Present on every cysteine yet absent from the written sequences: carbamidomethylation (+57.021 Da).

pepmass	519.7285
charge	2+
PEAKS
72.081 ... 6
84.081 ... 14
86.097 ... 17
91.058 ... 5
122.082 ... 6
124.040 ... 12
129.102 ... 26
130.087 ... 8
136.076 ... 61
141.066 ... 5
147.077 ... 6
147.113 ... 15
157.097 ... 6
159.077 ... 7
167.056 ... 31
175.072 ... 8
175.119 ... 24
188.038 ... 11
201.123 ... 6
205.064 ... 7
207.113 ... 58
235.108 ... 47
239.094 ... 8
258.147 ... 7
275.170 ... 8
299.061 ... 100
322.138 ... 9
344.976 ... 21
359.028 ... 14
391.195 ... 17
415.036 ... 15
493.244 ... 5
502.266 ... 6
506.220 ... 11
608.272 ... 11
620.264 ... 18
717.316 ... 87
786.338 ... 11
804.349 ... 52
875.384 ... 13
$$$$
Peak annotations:
717.316 y6
136.076 imm(Y)
207.113 a2
804.349 y7
235.108 b2
175.119 y1
620.264 y5
391.195 y3
875.384 y8
786.338 y7-H2O
506.220 y4
322.138 b3
159.077 internal-AS
141.066 internal-AS-H2O
Proposed sequence: YASPNDSER (99%)
Modifications: none
Theoretical neutral mass: 1037.4414 Da
Mass error: +1.0 ppm
Bond coverage: 7 of 8
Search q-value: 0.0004
Species: Saccharomyces cerevisiae
Order not fixed by the main ion series: S7-E8

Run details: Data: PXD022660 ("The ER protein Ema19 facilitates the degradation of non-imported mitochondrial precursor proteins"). The study's record names Chlamydomonas reinhardtii and Saccharomyces cerevisiae. Proteolysis: trypsin. The peptides were measured on Q Exactive HF. Charge deconvolution was applied to those fragments whose charge was readable.